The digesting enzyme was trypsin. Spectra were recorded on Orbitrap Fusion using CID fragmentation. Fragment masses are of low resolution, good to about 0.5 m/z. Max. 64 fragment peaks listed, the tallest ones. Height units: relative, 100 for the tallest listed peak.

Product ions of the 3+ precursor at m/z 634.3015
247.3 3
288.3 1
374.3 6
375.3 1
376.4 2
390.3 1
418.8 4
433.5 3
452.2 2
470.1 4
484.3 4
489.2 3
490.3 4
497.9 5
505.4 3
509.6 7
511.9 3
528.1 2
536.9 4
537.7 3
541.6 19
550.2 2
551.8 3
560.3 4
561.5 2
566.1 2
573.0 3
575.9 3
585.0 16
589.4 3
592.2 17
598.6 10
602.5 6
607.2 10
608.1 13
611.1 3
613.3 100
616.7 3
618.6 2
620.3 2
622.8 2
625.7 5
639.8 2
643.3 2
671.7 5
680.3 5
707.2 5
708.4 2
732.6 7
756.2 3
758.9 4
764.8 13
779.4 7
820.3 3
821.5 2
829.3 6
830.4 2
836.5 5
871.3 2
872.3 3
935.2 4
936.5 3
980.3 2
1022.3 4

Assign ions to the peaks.
489.2 (y4) | 536.9 (y9++) | 541.6 (b7++) | 611.1 (b3) | 707.2 (y6) | 764.8 (b11++) | 820.3 (y7) | 829.3 (b5) | 830.4 (b5 iso1) | 935.2 (y8)

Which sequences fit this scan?
(tmt)-YM(ox)AFAHDLM(ox)ADAQR (very strong, 99%)

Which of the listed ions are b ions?
b3, b5, b7 and b11.

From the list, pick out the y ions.
y4, y6, y7, y8 and y9.

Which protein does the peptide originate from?
Arylsulfatase A (ARSA, P15289), residues 201 to 214.

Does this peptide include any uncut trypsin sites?
The peptide contains none.